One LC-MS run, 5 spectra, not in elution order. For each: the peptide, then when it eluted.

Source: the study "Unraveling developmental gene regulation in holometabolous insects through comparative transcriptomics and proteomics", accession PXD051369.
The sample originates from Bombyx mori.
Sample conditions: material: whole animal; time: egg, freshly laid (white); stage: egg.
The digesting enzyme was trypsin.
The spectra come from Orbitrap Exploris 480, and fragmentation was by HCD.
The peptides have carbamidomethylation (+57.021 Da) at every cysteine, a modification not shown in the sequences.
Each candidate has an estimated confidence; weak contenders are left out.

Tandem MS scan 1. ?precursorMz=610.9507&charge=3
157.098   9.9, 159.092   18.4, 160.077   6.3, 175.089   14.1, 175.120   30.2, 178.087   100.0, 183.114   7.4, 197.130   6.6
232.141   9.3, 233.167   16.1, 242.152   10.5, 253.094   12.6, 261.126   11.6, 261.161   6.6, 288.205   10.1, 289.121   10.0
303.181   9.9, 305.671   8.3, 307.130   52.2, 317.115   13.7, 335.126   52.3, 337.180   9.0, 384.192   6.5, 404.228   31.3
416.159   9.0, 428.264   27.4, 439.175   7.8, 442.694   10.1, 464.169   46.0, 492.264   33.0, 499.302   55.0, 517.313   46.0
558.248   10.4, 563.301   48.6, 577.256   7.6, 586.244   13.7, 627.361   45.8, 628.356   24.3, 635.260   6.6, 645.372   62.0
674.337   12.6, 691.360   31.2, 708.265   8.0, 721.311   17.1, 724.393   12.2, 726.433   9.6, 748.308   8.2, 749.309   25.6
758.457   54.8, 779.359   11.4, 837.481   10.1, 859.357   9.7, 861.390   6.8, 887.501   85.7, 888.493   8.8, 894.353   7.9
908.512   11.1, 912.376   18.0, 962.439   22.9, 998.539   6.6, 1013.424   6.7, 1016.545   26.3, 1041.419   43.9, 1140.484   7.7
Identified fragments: 175.12 -> y1+ +R; 288.21 -> y2+ +L; 492.26 -> y4+ +GM[+15.9949]; 563.30 -> y5+ +A; 691.36 -> y6+ +Q; 586.24 -> b4+; 749.31 -> b5+ +Y; 912.38 -> b6+ +Y; 1041.42 -> b7+ +E; 1140.48 -> b8+ +V; 428.26 -> y4-CH4SO+; 499.30 -> y5-CH4SO+; 627.36 -> y6-CH4SO+; 674.34 -> y6-NH3+; 726.43 -> y7-CH4SO+; 558.25 -> a4+; 721.31 -> a5+; 1013.42 -> a7+; 416.16 -> int(DHY); 439.18 -> int(WDH); 159.09 -> immonium W
Sequence: FWDHYYEVQAGM[+15.9949]LR
ID confidence: 99%
Recorded at 83.6 min

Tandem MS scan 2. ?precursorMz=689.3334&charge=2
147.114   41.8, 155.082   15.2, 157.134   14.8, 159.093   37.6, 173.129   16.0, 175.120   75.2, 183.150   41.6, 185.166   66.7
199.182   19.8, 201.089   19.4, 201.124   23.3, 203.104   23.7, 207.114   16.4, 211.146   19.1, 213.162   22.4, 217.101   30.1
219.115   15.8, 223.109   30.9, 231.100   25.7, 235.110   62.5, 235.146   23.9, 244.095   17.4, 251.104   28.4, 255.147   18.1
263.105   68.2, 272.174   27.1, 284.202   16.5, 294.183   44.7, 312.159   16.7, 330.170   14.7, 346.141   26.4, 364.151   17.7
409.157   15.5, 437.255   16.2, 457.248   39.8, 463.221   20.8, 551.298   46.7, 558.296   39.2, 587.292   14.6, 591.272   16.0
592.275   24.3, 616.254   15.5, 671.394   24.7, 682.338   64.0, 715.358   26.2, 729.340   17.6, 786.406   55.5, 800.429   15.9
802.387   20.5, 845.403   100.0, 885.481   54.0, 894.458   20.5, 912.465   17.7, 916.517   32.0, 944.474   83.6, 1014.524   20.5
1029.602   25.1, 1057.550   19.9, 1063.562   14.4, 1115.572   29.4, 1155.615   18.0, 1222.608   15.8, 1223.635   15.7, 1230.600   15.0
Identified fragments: 147.11 -> y1+ +K; 294.18 -> y2+ +F; 457.25 -> y3+ +Y; 558.30 -> y4+ +T; 786.41 -> y6+ +DL; 885.48 -> y7+ +V; 1014.52 -> y8+ +E; 1115.57 -> y9+ +T; 1230.60 -> y10+ +D; 263.11 -> b2+ +FD; 364.15 -> b3+ +T; 346.14 -> b3-H2O+; 235.11 -> a2+; 312.16 -> int(TEV-H2O); 330.17 -> int(TEV)
Sequence: FDTEVDLTYFK
ID confidence: 99%
Recorded at 99.6 min

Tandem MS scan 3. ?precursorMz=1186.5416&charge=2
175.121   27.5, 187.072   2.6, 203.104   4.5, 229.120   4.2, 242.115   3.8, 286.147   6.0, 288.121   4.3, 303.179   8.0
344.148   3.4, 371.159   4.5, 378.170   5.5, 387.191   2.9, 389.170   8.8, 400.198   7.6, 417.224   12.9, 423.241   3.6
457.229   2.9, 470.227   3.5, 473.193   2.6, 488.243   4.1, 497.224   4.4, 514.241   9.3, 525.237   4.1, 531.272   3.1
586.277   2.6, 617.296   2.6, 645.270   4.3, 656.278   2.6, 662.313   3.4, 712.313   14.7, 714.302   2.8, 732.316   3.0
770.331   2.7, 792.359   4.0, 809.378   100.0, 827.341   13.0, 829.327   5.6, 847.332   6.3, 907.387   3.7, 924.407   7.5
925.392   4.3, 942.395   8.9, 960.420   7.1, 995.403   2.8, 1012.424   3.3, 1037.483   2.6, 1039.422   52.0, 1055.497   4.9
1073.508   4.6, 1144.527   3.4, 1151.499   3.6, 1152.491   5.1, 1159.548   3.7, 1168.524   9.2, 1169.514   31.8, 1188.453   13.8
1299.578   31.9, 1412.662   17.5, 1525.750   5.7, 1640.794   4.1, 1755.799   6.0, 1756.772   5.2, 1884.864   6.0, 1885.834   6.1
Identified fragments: 175.12 -> y1+ +R; 423.24 -> y3+ +FT; 712.31 -> y5+ +CE; 827.34 -> y6+ +D; 1039.42 -> y8+ +PD; 1299.58 -> y10+ +IF; 1412.66 -> y11+ +L; 1525.75 -> y12+ +L; 1640.79 -> y13+ +D; 1755.80 -> y14+ +D; 1884.86 -> y15+ +E; 203.10 -> b2+ +TT; 389.17 -> b4+ +GE; 488.24 -> b5+ +V; 732.32 -> b7+ +ED; 847.33 -> b8+ +D; 960.42 -> b9+ +L; 1073.51 -> b10+ +L; 242.12 -> b3-H2O+; 371.16 -> b4-H2O+; 470.23 -> b5-H2O+; 714.30 -> b7-H2O+; 829.33 -> b8-H2O+; 1055.50 -> b10-H2O+; 187.07 -> int(GE); 229.12 -> int(EV); 288.12 -> int(TGE); 344.15 -> int(VED); 378.17 -> int(EFT); 387.19 -> int(TGEV); 473.19 -> int(EVED)
Sequence: TTGEVEDDLLIFPDDCEFTR
ID confidence: 98%
Recorded at 111.5 min

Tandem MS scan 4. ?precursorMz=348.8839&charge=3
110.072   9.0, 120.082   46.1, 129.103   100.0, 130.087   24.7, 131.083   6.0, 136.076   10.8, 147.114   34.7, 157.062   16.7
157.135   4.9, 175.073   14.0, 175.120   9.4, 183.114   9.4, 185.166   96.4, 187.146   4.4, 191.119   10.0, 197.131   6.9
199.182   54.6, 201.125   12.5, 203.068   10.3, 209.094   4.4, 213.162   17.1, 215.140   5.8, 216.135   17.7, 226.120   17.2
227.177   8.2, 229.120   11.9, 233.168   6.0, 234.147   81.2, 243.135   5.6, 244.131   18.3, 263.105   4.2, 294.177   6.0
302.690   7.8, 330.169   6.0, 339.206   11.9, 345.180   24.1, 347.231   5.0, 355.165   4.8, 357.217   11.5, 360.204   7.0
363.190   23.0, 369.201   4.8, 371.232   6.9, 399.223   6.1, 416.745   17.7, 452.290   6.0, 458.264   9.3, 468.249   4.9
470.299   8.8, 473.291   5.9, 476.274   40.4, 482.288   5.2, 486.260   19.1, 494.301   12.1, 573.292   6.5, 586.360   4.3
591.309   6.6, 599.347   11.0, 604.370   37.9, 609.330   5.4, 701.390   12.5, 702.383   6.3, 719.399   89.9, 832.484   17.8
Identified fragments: 147.11 -> y1+ +K; 234.15 -> y2+ +S; 363.19 -> y3+ +E; 476.27 -> y4+ +L; 604.37 -> y5+ +K; 302.69 -> y5++; 719.40 -> y6+ +D; 360.20 -> y6++; 832.48 -> y7+ +L; 416.75 -> y7++; 473.29 -> y8++ +L; 213.16 -> b2+ +VL; 129.10 -> y1-H2O+; 130.09 -> y1-NH3+; 216.14 -> y2-H2O+; 345.18 -> y3-H2O+; 458.26 -> y4-H2O+; 586.36 -> y5-H2O+; 294.18 -> y5-NH3++; 701.39 -> y6-H2O+; 185.17 -> a2+; 199.18 -> int(LL-CO); 201.13 -> int(LD-CO); 215.14 -> int(LE-CO); 227.18 -> int(LL); 229.12 -> int(LD); 243.14 -> int(LE); 244.13 -> int(DK); 330.17 -> int(LES); 357.22 -> int(LDK); 371.23 -> int(KLE); 470.30 -> int(LLDK); 486.26 -> int(DKLE)
Sequence: VLLDKLESK
ID confidence: 99%
Recorded at 54.9 min

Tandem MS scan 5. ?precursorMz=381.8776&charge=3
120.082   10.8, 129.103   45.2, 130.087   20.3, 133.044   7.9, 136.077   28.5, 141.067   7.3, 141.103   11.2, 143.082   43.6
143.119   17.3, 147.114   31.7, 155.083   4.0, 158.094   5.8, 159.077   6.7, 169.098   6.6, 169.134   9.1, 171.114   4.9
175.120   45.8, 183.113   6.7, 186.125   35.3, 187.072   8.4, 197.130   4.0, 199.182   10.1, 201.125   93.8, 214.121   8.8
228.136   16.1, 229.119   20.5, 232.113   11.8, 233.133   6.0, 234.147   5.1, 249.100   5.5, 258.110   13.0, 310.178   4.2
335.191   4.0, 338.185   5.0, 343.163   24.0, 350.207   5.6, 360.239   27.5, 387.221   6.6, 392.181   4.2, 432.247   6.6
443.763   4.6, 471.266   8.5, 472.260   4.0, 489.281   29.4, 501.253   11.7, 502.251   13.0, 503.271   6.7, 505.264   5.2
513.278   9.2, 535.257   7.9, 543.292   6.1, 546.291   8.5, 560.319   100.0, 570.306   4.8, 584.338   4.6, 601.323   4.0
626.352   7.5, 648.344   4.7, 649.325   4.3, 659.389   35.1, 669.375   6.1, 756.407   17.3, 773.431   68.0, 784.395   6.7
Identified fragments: 175.12 -> y1+ +R; 360.24 -> y3+ +GK; 489.28 -> y4+ +E; 560.32 -> y5+ +A; 659.39 -> y6+ +V; 773.43 -> y7+ +N; 387.22 -> y7++; 443.76 -> y8++ +I; 143.08 -> b2+ +AA; 258.11 -> b3+ +D; 784.40 -> b8+; 158.09 -> y1-NH3+; 471.27 -> y4-H2O+; 472.26 -> y4-NH3+; 543.29 -> y5-NH3+; 756.41 -> y7-NH3+; 143.12 -> int(VA-CO); 159.08 -> int(AD-CO); 171.11 -> int(VA); 186.13 -> int(GK); 187.07 -> int(AD); 201.13 -> int(DI-CO); 214.12 -> int(NV); 228.14 -> int(IN); 229.12 -> int(DI); 343.16 -> int(DIN)
Sequence: AADINVAEGKR
ID confidence: 99%
Recorded at 32.8 min